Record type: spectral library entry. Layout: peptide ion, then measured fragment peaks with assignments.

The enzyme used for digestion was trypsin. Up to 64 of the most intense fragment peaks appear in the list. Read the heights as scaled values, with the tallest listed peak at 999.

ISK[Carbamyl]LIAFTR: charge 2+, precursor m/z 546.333
120.08 438 imm(F)
127.09 348
129.10 334
130.06 81
136.08 379
144.11 72
155.12 148
157.11 44 y1-H2O
157.13 57 int IA-CO
158.09 66 y1-NH3
159.09 71
171.11 77
173.13 168 a2
175.12 529 y1
181.10 50
183.11 52 b2-H2O
183.15 151
185.13 46 int IA
199.18 81
201.12 145 b2
216.13 100
224.10 73
226.12 58
228.13 44
240.17 77
242.11 109
247.13 112
251.07 91
255.14 146
258.10 375
259.14 165 y2-NH3
263.11 80
268.17 66
272.17 999
275.12 892
276.17 73 y2
292.17 57
331.19 51
337.19 134
354.17 54
354.21 185 b3-H2O
355.20 111 b3-NH3
372.22 119 b3
392.20 123
406.21 58 y3-NH3
409.23 180
415.22 48
423.24 173 y3
442.30 57
468.28 44 b4-NH3
477.24 47 y4-NH3
494.27 634 y4
517.33 110
529.26 170
548.28 117
607.36 842 y5
720.44 788 y6
774.41 54
848.53 81
874.51 142 y7-NH3
891.54 61 y7
935.57 119
961.55 298 y8-NH3
978.57 147 y8
Conf.: high, 90%